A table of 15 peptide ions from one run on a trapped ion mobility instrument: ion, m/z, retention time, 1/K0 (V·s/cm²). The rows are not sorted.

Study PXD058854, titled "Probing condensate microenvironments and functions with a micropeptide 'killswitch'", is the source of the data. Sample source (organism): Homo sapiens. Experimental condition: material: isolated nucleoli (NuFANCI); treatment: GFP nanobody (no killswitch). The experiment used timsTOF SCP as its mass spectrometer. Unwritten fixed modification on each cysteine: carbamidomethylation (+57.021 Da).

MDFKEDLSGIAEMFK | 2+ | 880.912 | 55.6 min | 1.097
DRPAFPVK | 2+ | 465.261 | 19.3 min | 0.785
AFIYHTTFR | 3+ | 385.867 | 24.3 min | 0.686
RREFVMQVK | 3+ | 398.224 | 17.3 min | 0.731
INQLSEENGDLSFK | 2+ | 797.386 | 31.2 min | 1.033
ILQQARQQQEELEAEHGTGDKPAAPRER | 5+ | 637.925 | 18.1 min | 0.896
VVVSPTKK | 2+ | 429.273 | 11.2 min | 0.770
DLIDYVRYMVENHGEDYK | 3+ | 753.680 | 56.2 min | 0.942
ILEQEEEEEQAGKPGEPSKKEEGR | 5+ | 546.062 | 14.1 min | 0.824
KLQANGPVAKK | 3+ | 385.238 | 10.9 min | 0.685
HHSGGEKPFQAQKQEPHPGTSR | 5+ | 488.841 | 11.0 min | 0.840
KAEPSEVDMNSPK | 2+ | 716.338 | 13.8 min | 0.980
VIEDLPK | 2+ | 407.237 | 25.3 min | 0.767
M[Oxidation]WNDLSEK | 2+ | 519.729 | 19.3 min | 0.838
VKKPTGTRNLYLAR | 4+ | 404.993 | 14.8 min | 0.774